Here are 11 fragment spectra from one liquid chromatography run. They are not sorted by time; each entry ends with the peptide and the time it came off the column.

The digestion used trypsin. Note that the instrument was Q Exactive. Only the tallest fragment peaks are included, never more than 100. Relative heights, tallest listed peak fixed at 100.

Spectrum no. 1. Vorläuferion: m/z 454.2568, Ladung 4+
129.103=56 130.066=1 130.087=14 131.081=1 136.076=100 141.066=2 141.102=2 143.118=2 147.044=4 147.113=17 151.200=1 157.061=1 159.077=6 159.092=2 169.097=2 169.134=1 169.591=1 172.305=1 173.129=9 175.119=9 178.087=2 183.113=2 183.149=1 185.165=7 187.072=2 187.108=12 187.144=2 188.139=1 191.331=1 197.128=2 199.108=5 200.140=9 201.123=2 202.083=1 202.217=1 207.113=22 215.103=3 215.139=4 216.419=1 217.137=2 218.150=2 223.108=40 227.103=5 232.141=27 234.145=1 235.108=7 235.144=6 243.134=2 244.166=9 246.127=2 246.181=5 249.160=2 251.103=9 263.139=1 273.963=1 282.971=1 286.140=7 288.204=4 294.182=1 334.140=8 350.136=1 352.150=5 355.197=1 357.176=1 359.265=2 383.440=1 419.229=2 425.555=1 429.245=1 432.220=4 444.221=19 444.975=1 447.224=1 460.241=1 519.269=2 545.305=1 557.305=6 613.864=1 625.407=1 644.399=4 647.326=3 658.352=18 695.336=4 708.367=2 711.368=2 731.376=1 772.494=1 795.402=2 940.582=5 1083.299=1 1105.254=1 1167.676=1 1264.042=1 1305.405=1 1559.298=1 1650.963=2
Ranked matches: {"YADVAKPEPAKGEVLVK": "near certain"}
Marked peaks: 129.103 = y(1)-H2O+, 130.087 = y(1)-NH3+, 136.076 = imm. Y, 147.113 = y(1)+, 207.113 = a(2)+, 235.108 = b(2)+, 246.181 = y(2)+, 286.140 = int ADV, 350.136 = b(3)+, 355.197 = int KPE, 357.176 = int ADVA, 359.265 = y(3)+, 644.399 = y(6)+, 772.494 = y(7)+, 940.582 = y(9)+
Recorded at 43.1 min

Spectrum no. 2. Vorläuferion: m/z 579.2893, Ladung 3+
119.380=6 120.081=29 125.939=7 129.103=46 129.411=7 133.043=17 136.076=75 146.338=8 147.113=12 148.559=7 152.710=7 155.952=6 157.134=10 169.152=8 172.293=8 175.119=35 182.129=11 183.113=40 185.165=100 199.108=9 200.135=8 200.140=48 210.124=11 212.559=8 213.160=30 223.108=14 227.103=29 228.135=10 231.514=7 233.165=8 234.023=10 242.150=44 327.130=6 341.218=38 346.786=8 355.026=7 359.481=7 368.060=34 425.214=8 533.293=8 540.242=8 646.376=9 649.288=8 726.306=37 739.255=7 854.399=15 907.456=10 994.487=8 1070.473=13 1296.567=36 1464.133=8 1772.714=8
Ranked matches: {"VLQVPESEKGEDYSR": "near certain"}
Marked peaks: 136.076 = imm. Y, 175.119 = y(1)+, 185.165 = a(2)+, 199.108 = int PE-CO, 200.140 = int QV-CO, 213.160 = b(2)+, 227.103 = int PE, 228.135 = int QV, 242.150 = int LQ, 341.218 = b(3)+, 425.214 = y(3)+, 540.242 = y(4)+, 726.306 = y(6)+, 854.399 = y(7)+, 1070.473 = y(9)+, 1296.567 = y(11)+
Recorded at 43.9 min

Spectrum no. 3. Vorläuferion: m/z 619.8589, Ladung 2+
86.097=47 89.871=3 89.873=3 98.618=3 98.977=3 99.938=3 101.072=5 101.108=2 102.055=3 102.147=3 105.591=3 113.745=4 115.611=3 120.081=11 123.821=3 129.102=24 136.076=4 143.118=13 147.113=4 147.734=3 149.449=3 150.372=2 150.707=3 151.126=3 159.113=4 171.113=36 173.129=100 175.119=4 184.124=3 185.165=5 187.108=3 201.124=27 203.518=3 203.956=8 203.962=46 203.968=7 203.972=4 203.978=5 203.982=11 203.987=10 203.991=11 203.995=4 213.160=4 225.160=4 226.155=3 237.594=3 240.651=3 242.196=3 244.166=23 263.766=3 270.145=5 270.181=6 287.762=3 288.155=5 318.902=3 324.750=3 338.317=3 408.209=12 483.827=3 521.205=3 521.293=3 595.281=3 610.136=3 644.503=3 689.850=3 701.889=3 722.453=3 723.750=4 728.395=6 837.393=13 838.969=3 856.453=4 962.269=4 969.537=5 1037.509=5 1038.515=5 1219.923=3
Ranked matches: {"VAVIQDQQIPK": "near certain"}
Marked peaks: 86.097 = imm. L/I, 101.072 = imm. Q, 101.108 = imm. K, 129.102 = y(1)-H2O+, 143.118 = a(2)+, 147.113 = y(1)+, 171.113 = b(2)+, 226.155 = y(2)-H2O+, 244.166 = y(2)+, 270.181 = b(3)+, 728.395 = y(6)+, 856.453 = y(7)+, 969.537 = y(8)+
Probable second peptide in the scan: SLSLSNDISSSK [z=2] - 201.124 = b(2)+, 288.155 = b(3)+, 408.209 = y(4)+, 521.293 = y(5)+, 837.393 = y(8)+, 1037.509 = y(10)+
Recorded at 49.6 min

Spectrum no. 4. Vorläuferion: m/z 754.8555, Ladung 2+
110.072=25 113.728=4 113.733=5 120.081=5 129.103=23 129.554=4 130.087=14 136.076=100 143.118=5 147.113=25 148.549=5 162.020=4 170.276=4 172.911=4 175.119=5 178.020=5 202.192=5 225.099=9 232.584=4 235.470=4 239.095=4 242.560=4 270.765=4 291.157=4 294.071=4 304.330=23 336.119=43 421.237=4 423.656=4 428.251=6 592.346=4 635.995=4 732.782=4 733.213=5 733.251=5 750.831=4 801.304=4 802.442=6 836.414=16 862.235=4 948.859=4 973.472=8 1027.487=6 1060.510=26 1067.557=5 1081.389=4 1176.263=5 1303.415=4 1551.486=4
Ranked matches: {"DGYISHDEFQGLK": "near certain"}
Marked peaks: 110.072 = imm. H, 120.081 = imm. F, 129.103 = y(1)-H2O+, 130.087 = y(1)-NH3+, 136.076 = imm. Y, 147.113 = y(1)+, 225.099 = int SH, 336.119 = b(3)+, 428.251 = y(4)-NH3+, 592.346 = y(5)+, 836.414 = y(7)+, 973.472 = y(8)+, 1060.510 = y(9)+
Recorded at 57.9 min

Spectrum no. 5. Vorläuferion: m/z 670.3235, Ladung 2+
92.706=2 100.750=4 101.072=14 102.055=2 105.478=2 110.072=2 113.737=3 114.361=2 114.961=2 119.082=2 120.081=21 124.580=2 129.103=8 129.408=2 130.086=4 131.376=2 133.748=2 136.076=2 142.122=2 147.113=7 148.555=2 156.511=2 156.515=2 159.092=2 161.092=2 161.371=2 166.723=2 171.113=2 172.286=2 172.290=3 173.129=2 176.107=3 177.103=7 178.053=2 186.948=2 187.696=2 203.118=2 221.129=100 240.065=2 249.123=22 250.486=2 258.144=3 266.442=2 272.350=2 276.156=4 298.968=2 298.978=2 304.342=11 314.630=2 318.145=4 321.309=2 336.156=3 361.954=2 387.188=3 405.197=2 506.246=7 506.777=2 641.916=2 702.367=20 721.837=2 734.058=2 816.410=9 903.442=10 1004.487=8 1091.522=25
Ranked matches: {"TFSTSNPVTEEK": "near certain"}
Marked peaks: 102.055 = imm. E, 120.081 = imm. F, 129.103 = y(1)-H2O+, 130.086 = y(1)-NH3+, 147.113 = y(1)+, 221.129 = a(2)+, 249.123 = b(2)+, 258.144 = y(2)-H2O+, 276.156 = y(2)+, 318.145 = b(3)-H2O+, 336.156 = b(3)+, 387.188 = y(3)-H2O+, 405.197 = y(3)+, 506.246 = y(4)+, 702.367 = y(6)+, 816.410 = y(7)+, 903.442 = y(8)+, 1004.487 = y(9)+, 1091.522 = y(10)+
Recorded at 43.2 min

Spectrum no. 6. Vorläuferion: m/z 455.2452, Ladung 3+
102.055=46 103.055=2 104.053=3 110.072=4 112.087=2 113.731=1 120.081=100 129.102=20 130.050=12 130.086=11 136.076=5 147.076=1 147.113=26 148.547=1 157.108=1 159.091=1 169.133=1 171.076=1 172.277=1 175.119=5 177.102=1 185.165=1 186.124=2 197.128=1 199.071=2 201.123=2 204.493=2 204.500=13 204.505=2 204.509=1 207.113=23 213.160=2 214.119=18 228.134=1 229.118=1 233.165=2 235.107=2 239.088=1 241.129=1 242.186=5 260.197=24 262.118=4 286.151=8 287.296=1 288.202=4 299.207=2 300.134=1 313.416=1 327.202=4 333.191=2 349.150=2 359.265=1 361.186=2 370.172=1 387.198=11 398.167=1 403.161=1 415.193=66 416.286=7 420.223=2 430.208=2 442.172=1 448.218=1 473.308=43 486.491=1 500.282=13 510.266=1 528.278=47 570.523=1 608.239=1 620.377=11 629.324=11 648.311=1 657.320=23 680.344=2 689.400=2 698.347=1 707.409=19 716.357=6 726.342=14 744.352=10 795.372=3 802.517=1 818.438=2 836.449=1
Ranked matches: {"REELESFGGVLK": "near certain"}
Marked peaks: 102.055 = imm. E, 112.087 = imm. R-NH3, 120.081 = imm. F, 129.102 = y(1)-H2O+, 130.086 = y(1)-NH3+, 147.113 = y(1)+, 185.165 = int VL-CO, 207.113 = int SF-CO, 213.160 = int VL, 214.119 = int GGV, 235.107 = int SF, 242.186 = y(2)-H2O+, 260.197 = y(2)+, 262.118 = int FGG, 286.151 = b(2)+, 327.202 = int GGVL, 349.150 = int SFGG, 359.265 = y(3)+, 361.186 = int FGGV, 387.198 = a(3)+, 398.167 = b(3)-NH3+, 415.193 = b(3)+, 416.286 = y(4)+, 473.308 = y(5)+, 500.282 = a(4)+, 510.266 = b(4)-H2O+, 528.278 = b(4)+, 620.377 = y(6)+, 629.324 = a(5)+, 657.320 = b(5)+, 689.400 = y(7)-H2O+, 707.409 = y(7)+, 716.357 = a(6)+, 726.342 = b(6)-H2O+, 744.352 = b(6)+, 818.438 = y(8)-H2O+, 836.449 = y(8)+
Recorded at 62.3 min

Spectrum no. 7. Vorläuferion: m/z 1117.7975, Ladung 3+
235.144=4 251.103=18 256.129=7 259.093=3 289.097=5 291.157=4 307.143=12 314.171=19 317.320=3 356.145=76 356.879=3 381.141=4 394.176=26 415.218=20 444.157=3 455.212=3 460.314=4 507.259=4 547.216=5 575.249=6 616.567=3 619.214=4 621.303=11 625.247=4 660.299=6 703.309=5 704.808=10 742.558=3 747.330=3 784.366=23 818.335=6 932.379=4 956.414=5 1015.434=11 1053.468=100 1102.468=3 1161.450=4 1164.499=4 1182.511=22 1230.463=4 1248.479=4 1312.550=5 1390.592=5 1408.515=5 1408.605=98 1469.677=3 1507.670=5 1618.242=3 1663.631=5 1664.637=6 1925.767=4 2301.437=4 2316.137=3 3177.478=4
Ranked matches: {"AEITC(+57.02)QDNGDGSC(+57.02)SVSYVPEEPGDYNISC(+57.02)K": "near certain"}
Marked peaks: 251.103 = int SY, 259.093 = int EE, 289.097 = int C(+57.02)Q, 307.143 = y(2)+, 314.171 = b(3)+, 356.145 = int PEE, 394.176 = y(3)+, 415.218 = b(4)+, 455.212 = int VPEE, 507.259 = y(4)+, 547.216 = int PGDYN, 575.249 = b(5)+, 621.303 = y(5)+, 625.247 = int PEEPGD, 660.299 = int PGDYNI, 703.309 = b(6)+, 704.808 = y(12)++, 784.366 = y(6)+, 818.335 = b(7)+, 932.379 = b(8)+, 956.414 = y(8)+, 1053.468 = y(9)+, 1161.450 = b(11)+, 1164.499 = y(10)-H2O+, 1182.511 = y(10)+, 1230.463 = b(12)-H2O+, 1248.479 = b(12)+, 1390.592 = y(12)-H2O+, 1408.515 = b(13)+, 1408.605 = y(12)+, 1507.670 = y(13)+, 1663.631 = b(16)-H2O+, 1664.637 = b(16)-H2O+ isotope, 1925.767 = b(18)-H2O+
Recorded at 64.8 min

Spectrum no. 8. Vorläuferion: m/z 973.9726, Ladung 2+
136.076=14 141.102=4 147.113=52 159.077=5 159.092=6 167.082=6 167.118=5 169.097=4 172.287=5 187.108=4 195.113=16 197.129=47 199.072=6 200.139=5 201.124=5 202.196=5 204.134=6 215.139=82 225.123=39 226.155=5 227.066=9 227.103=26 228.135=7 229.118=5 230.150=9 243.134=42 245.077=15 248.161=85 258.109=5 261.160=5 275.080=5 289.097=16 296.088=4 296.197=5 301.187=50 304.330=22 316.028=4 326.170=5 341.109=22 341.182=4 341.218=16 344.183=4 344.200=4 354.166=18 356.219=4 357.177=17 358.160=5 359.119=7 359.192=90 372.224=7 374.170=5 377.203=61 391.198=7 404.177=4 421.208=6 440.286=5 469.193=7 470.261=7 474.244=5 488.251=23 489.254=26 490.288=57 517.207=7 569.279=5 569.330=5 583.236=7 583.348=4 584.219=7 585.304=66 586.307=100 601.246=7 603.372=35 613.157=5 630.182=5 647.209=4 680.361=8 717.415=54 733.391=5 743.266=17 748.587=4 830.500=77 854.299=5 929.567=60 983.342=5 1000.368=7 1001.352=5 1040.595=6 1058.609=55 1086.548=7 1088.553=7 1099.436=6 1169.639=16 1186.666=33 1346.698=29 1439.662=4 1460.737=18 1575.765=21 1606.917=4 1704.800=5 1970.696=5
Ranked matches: {"ELEDNC(+57.02)QEVLNLIETK": "near certain"}
Marked peaks: 147.113 = y(1)+, 200.139 = int LN-CO, 201.124 = int EV-CO, 215.139 = a(2)+, 225.123 = b(2)-H2O+, 227.066 = int ED-H2O, 228.135 = int LN, 229.118 = int EV, 230.150 = y(2)-H2O+, 243.134 = b(2)+, 245.077 = int ED, 248.161 = y(2)+, 258.109 = int QE, 275.080 = int NC(+57.02), 289.097 = int C(+57.02)Q, 341.109 = int EDN-H2O, 341.218 = int LNL, 344.183 = a(3)+, 354.166 = b(3)-H2O+, 356.219 = int LIE, 357.177 = int QEV, 358.160 = int LED, 359.119 = int EDN, 359.192 = y(3)-H2O+, 377.203 = y(3)+, 440.286 = int VLNL, 469.193 = b(4)-H2O+, 470.261 = int QEVL, 490.288 = y(4)+, 517.207 = int C(+57.02)QEV, 583.236 = b(5)-H2O+, 584.219 = b(5)-NH3+, 601.246 = b(5)+, 603.372 = y(5)+, 717.415 = y(6)+, 743.266 = b(6)-H2O+, 830.500 = y(7)+, 929.567 = y(8)+, 1000.368 = b(8)-H2O+, 1001.352 = b(8)-NH3+, 1040.595 = y(9)-H2O+, 1058.609 = y(9)+, 1099.436 = b(9)-H2O+, 1169.639 = y(10)-NH3+, 1186.666 = y(10)+, 1346.698 = y(11)+, 1460.737 = y(12)+, 1575.765 = y(13)+, 1704.800 = y(14)+
Recorded at 85.0 min

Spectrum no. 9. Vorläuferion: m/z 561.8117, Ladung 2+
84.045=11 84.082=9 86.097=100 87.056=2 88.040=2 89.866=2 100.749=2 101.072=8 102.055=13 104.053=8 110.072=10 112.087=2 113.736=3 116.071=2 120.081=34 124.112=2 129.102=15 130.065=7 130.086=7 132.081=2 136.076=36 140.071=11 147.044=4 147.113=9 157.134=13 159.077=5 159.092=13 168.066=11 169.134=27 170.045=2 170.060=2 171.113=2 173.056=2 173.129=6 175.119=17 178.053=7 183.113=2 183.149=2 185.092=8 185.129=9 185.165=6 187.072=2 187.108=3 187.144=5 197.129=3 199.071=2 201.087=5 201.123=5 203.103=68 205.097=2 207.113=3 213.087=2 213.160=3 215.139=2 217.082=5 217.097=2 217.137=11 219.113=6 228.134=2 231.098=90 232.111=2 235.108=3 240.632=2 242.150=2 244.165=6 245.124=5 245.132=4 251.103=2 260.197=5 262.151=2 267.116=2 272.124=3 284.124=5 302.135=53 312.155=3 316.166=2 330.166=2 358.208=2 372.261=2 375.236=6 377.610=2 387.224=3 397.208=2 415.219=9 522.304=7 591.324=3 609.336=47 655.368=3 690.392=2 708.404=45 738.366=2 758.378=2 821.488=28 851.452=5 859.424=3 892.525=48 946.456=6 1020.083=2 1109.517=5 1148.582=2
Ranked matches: {"TEALVSFISR": "near certain"}
Marked peaks: 84.045 = imm. E-H2O, 86.097 = imm. L/I, 102.055 = imm. E, 112.087 = imm. R-NH3, 120.081 = imm. F, 157.134 = int AL-CO, 173.129 = int IS-CO, 175.119 = y(1)+, 183.113 = int IS-H2O, 185.129 = int AL, 185.165 = int LV-CO, 187.108 = int VS, 201.087 = int EA, 201.123 = int IS, 203.103 = a(2)+, 207.113 = int SF-CO, 213.087 = b(2)-H2O+, 213.160 = int LV, 217.097 = int SF-H2O, 231.098 = b(2)+, 235.108 = int SF, 245.124 = y(2)-NH3+, 262.151 = y(2)+, 284.124 = b(3)-H2O+, 302.135 = b(3)+, 358.208 = y(3)-NH3+, 375.236 = y(3)+, 387.224 = a(4)+, 397.208 = b(4)-H2O+, 415.219 = b(4)+, 522.304 = y(4)+, 591.324 = y(5)-H2O+, 609.336 = y(5)+, 690.392 = y(6)-H2O+, 708.404 = y(6)+, 821.488 = y(7)+, 892.525 = y(8)+
Recorded at 73.6 min

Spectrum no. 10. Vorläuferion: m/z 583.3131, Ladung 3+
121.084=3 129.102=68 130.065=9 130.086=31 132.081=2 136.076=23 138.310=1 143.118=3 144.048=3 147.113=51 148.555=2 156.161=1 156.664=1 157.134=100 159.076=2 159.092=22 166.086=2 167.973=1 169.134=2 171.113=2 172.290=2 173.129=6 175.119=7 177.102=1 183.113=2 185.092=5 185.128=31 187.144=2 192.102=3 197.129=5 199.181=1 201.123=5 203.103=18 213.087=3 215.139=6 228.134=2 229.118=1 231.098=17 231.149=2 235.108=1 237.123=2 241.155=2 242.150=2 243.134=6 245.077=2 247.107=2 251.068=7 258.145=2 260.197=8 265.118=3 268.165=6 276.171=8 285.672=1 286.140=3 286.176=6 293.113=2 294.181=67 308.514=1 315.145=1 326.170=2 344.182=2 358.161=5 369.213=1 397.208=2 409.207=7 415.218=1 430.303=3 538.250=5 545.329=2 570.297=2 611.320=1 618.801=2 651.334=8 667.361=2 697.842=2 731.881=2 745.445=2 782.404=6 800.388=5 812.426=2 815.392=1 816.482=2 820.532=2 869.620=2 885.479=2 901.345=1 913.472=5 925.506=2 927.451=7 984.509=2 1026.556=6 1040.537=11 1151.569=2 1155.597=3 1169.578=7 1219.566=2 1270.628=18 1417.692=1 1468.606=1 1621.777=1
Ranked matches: {"ALTEIGRENILEDFK": "near certain"}
Marked peaks: 129.102 = y(1)-H2O+, 130.086 = y(1)-NH3+, 143.118 = int IG-CO, 147.113 = y(1)+, 157.134 = a(2)+, 171.113 = int IG, 185.128 = b(2)+, 187.144 = int LT-CO, 197.129 = int LT-H2O, 203.103 = int TE-CO, 213.087 = int TE-H2O, 215.139 = int LT, 228.134 = int NI, 231.098 = int TE, 243.134 = int EI, 245.077 = int ED, 268.165 = b(3)-H2O+, 276.171 = y(2)-H2O+, 286.176 = b(3)+, 294.181 = y(2)+, 326.170 = y(5)++, 344.182 = int LTE, 358.161 = int LED, 397.208 = b(4)-H2O+, 409.207 = y(3)+, 415.218 = b(4)+, 538.250 = y(4)+, 651.334 = y(5)+, 667.361 = y(11)++, 731.881 = y(12)++, 782.404 = y(13)++, 984.509 = b(9)+
Recorded at 77.7 min

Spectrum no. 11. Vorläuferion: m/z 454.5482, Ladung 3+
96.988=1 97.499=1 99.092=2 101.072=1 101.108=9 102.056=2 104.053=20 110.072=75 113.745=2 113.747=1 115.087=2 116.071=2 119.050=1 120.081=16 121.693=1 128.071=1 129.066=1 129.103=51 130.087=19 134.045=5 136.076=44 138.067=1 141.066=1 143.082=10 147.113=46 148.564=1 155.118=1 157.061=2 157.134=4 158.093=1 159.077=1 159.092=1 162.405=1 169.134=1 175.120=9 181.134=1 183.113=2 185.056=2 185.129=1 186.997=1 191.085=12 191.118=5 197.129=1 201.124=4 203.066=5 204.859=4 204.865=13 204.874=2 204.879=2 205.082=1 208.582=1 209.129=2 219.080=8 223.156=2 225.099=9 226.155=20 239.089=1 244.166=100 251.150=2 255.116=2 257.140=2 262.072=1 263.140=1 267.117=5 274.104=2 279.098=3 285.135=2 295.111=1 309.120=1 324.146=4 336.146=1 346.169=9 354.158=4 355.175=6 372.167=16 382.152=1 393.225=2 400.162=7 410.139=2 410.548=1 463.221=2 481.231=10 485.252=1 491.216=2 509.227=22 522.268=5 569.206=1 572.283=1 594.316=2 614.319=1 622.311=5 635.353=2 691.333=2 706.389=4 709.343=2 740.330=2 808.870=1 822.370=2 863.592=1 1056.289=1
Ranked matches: {"HSFHISMYDPK": "near certain"}
Marked peaks: 101.108 = imm. K, 104.053 = imm. M, 110.072 = imm. H, 120.081 = imm. F, 129.103 = y(1)-H2O+, 130.087 = y(1)-NH3+, 136.076 = imm. Y, 147.113 = y(1)+, 183.113 = int IS-H2O, 191.085 = int SM-CO, 201.124 = int IS, 219.080 = int SM, 223.156 = int HI-CO, 225.099 = b(2)+, 226.155 = y(2)-H2O+, 244.166 = y(2)+, 251.150 = int HI, 255.116 = b(4)++, 257.140 = int FH-CO, 267.117 = int MY-CO, 279.098 = int YD, 285.135 = int FH, 295.111 = int MY, 346.169 = b(6)-H2O++, 354.158 = b(3)-H2O+, 355.175 = b(6)++, 372.167 = b(3)+, 410.139 = int MYD, 481.231 = a(4)+, 485.252 = int SFHI, 491.216 = b(4)-H2O+, 509.227 = b(4)+, 594.316 = a(5)+, 622.311 = b(5)+, 691.333 = b(6)-H2O+, 709.343 = b(6)+, 740.330 = y(6)+, 822.370 = b(7)-H2O+
Recorded at 50.6 min